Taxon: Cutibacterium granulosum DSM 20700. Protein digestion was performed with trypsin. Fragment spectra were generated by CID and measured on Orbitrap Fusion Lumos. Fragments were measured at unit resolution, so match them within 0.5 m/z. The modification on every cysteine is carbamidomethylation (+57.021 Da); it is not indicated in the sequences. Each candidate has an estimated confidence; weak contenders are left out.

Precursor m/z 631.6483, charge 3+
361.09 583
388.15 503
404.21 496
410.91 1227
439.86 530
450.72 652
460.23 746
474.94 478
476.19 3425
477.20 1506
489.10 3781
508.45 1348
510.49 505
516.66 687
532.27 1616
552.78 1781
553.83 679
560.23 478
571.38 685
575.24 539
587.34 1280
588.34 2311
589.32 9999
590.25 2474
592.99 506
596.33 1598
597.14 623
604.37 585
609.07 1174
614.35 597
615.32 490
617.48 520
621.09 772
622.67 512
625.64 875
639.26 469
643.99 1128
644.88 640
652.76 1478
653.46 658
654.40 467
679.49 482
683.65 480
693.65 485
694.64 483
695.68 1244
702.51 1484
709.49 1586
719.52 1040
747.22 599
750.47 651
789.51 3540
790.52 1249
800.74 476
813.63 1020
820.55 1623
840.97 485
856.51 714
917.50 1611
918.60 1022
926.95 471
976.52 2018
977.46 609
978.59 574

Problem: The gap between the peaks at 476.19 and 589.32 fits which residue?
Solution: A residue mass of 113.08, that of leucine or isoleucine (L/I), matches the observed gap of 113.13.

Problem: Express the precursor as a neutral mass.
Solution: 1891.923 Da, calculated as (m/z − 1.00728) × 3.

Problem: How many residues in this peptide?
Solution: Length: 16 residues.

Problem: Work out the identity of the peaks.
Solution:
- 476.19: y4
- 589.32: y5
- 702.51: y6
- 789.51: y7
- 917.50: y8
- 604.37: b5
- 976.52: b8
- 489.10: b8^2
- 552.78: b9^2
- 596.33: b10^2
- 652.76: b11^2
- 709.49: b12^2
- 643.99: b11-H2O^2
- 587.34: b10-H2O^2 or b5-NH3
- 625.64: precursor-H2O^3
- 477.20: y4 M+1
- 590.25: y5 M+1
- 790.52: y7 M+1
- 918.60: y8 M+1
- 977.46: b8 M+1

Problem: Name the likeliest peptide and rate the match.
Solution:
- LTHDHSWVQSLIDEGR, 99%

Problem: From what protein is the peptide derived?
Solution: Protein phosphatase 2C (H641_03982, U1EZG6), residues 131 to 146 (other genes whose proteins hold it: 2).